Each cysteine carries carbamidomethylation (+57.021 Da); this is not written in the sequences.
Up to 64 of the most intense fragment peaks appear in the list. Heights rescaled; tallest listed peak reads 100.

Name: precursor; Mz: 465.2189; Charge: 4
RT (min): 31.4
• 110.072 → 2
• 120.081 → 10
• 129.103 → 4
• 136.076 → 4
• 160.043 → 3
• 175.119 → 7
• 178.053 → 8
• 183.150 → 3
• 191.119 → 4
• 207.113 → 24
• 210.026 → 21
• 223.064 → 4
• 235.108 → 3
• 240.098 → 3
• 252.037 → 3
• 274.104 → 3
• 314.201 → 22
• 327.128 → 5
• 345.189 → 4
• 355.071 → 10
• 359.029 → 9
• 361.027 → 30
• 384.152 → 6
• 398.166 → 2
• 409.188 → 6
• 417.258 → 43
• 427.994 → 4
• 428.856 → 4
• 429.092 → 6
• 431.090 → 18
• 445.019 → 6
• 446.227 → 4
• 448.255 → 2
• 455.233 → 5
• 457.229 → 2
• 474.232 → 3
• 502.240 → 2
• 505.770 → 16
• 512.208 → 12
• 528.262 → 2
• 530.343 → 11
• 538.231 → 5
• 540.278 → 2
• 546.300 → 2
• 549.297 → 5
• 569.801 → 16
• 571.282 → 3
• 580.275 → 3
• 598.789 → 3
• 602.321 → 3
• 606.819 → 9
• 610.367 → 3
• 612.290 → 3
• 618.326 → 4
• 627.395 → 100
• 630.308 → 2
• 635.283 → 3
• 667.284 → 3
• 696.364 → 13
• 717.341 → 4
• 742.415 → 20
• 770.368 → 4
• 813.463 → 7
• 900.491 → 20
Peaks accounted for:
  120.081 imm F
  175.119 y1
  409.188 y3
  538.231 y4
  345.189 y3-CH4SO
  191.119 a2
  612.290 b10++
  571.282 y5-CH4SO
  635.283 y5
  474.232 y4-CH4SO
Candidate: AFFTDKRENNPEM[Oxidation]SR, probability 0.90
Modifications: oxidation on M13
Molecular formula: C78H120N24O27S
Calculated monoisotopic mass: 1856.8475 Da
Share of listed intensity explained: 8%
Source protein: Uncharacterized protein (CHLRE_07g349200v5, A0A2K3DL49)
Residues: 35-49
Taxon: Chlamydomonas reinhardtii
Measured neutral mass: 1856.846 Da
Probable co-eluting peptide: SFQQSADPIGGKR, 3+, precursor 464.24. Ions: b2 235.108, y4 417.258, y5 530.343, y6 627.395, y8 813.463, y9 900.491

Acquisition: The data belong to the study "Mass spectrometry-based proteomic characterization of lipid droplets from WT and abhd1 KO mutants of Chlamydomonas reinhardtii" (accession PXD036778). The sample was taken from Chlamydomonas reinhardtii. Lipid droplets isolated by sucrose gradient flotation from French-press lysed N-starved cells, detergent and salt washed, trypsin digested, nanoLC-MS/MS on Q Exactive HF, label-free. Sample details: material: isolated lipid droplets; treatment: nitrogen starvation; genotype: wild type. Proteolysis: trypsin. Acquisition instrument: Q Exactive HF.